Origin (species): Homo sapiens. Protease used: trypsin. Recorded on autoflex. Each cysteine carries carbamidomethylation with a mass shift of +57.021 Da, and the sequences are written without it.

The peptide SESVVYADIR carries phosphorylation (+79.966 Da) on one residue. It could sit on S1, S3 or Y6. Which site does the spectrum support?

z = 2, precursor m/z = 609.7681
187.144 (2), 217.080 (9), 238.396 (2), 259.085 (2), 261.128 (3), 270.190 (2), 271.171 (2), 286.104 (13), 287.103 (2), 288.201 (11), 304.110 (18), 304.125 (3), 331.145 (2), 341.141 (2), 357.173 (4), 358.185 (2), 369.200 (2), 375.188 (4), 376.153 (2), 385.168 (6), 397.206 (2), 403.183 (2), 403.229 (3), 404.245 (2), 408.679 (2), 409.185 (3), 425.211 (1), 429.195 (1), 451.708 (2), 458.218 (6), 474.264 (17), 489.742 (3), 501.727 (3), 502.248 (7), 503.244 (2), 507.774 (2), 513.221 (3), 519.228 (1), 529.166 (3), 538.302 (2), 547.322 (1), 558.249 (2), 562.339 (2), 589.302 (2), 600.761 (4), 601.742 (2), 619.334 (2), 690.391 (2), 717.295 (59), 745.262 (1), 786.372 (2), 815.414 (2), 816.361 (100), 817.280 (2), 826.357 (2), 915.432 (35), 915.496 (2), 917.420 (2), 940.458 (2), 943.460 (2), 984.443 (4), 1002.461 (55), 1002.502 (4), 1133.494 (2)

Localized to Y6: SESVVY(ph)ADIR. y5 at 717.295, y6 at 816.361 and y7 at 915.432: consistent with Y6, not with S3. y5 at 717.295, y6 at 816.361 and y8 at 1002.461 can be explained by Y6 but not by S1.

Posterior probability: 99%
Matched peaks: 217.08 = b2 | 270.19 = y2-H2O | 271.17 = y2-NH3 | 286.10 = b3-H2O | 288.20 = y2 | 304.11 = b3 | 375.19 = a4 | 385.17 = b4-H2O | 403.18 = b4 | 403.23 = y3 | 408.68 = y6 2+ | 458.22 = y7 2+ | 474.26 = y4 | 501.73 = y8 2+ | 502.25 = b5 | 529.17 = internal VY(ph)AD | 600.76 = prec-H2O 2+ | 717.30 = y5 | 745.26 = b6 | 816.36 = y6 | 915.43 = y7 | 984.44 = y8-H2O | 1002.46 = y8